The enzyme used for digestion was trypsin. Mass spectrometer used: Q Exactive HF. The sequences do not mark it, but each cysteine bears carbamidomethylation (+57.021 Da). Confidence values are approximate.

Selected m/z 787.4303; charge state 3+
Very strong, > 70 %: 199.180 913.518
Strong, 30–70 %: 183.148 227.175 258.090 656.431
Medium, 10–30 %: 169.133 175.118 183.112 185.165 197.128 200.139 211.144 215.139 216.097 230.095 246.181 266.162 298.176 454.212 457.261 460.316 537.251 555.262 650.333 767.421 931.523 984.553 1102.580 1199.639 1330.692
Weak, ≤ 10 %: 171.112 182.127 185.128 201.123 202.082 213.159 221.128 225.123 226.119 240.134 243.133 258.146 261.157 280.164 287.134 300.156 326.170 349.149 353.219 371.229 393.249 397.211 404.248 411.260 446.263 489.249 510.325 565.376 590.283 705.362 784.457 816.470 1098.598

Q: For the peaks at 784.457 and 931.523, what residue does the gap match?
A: The two peaks differ by 147.066; this matches phenylalanine (F), residue mass 147.068.

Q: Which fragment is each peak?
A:
| m/z | ion |
|---|---|
| 246.181 | y2 |
| 460.316 | y4 |
| 656.431 | y6 |
| 816.470 | y7 |
| 913.518 | y8 |
| 457.261 | y8^2 |
| 984.553 | y9 |
| 1098.598 | y10 |
| 1199.639 | y11 |
| 1330.692 | y12 |
| 227.175 | b2 |
| 784.457 | b8 |
| 931.523 | b9 |
| 565.376 | b6-18 |
| 767.421 | b8-17 |
| 199.180 | a2 |
| 169.133 | int. PV-28 |
| 171.112 | int. LG |
| 183.112 | int. VT-18 |
| 185.165 | int. IV-28 |
| 197.128 | int. PV |
| 201.123 | int. VT |
| 202.082 | int. SN |
| 213.159 | int. IV |
| 215.139 | int. TI |
| 216.097 | int. TN |
| 230.095 | int. PC-28 |
| 240.134 | int. LGS-18 |
| 258.090 | int. PC |
| 258.146 | int. LGS |
| 280.164 | int. PVT-18 |
| 287.134 | int. TNA |
| 298.176 | int. PVT |
| 349.149 | int. SNF |
| 371.229 | int. ILGS |
| 411.260 | int. PVTI |
| 454.212 | int. PCPV |
| 510.325 | int. PVTIV |
| 555.262 | int. PCPVT |

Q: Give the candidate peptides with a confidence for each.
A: IILGSVSNFVMTNAPCPVTIVK
ID confidence: 0.99
Also possible: none in contention

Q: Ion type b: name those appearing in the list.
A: b2, b8 and b9.

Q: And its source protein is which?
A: UspA domain-containing protein (GLYMA_01G106200, I1J728), residues 136 to 157 (not unique: other genes encoding it, 1).

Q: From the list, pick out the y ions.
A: y2, y4, y6, y7, y8, y9, y10, y11 and y12.

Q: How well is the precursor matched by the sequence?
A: Computed m/z 787.4287, giving +2.0 ppm error.